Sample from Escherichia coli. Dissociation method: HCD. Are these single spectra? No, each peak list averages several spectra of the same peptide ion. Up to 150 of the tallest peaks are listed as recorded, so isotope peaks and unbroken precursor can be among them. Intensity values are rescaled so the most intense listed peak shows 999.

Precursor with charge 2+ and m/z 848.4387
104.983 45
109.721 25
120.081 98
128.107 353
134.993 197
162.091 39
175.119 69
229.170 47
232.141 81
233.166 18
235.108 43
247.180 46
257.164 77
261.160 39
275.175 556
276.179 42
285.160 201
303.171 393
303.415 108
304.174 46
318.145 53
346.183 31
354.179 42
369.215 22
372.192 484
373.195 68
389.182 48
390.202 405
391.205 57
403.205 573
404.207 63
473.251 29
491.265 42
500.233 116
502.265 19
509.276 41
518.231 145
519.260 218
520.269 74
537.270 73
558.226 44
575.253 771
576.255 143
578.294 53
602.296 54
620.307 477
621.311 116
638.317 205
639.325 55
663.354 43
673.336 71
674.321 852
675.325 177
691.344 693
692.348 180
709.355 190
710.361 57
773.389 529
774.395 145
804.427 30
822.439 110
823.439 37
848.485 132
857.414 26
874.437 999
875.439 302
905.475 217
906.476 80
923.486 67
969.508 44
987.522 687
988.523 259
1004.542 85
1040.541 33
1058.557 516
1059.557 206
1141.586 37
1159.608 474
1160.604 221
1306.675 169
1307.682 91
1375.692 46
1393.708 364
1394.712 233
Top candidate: [Acetyl]-IFSFTALTVVGDGNGR [0.99]
Mods: acetylation on the N-terminus
Elemental formula: C76H118N20O24
Share of listed intensity explained: 91%
Bonds covered: 14 of 15
Protein's organism: Escherichia coli
Order not shown by the fragments: I1-F2
Fragment matches:
m/z 175.119: y1
m/z 232.141: y2
m/z 346.183: y3
m/z 403.205: y4
m/z 518.231: y5
m/z 575.253: y6
m/z 674.321: y7
m/z 773.389: y8
m/z 874.437: y9
m/z 987.522: y10
m/z 1058.557: y11
m/z 1159.608: y12
m/z 1306.675: y13
m/z 1393.708: y14
m/z 303.171: b2
m/z 390.202: b3
m/z 537.270: b4
m/z 638.317: b5
m/z 709.355: b6
m/z 822.439: b7
m/z 923.486: b8
m/z 558.226: y6-NH3
m/z 857.414: y9-NH3
m/z 969.508: y10-H2O
m/z 1040.541: y11-H2O
m/z 1141.586: y12-H2O
m/z 1375.692: y14-H2O
m/z 285.160: b2-H2O
m/z 372.192: b3-H2O
m/z 519.260: b4-H2O
m/z 620.307: b5-H2O
m/z 691.344: b6-H2O
m/z 804.427: b7-H2O
m/z 905.475: b8-H2O
m/z 1004.542: b9-H2O
m/z 128.107: a1
m/z 275.175: a2
m/z 509.276: a4
m/z 235.108: internal FS
m/z 120.081: immonium F
m/z 276.179: a2 13C
m/z 304.174: b2 13C
m/z 373.195: b3-H2O 13C
m/z 391.205: b3 13C
m/z 404.207: y4 13C
m/z 520.269: b4-H2O 13C
m/z 576.255: y6 13C
m/z 621.311: b5-H2O 13C
m/z 639.325: b5 13C
m/z 675.325: y7 13C
m/z 692.348: b6-H2O 13C
m/z 710.361: b6 13C
m/z 774.395: y8 13C
m/z 823.439: b7 13C
m/z 875.439: y9 13C
m/z 906.476: b8-H2O 13C
m/z 988.523: y10 13C
m/z 1059.557: y11 13C
m/z 1160.604: y12 13C
m/z 1307.682: y13 13C
m/z 1394.712: y14 13C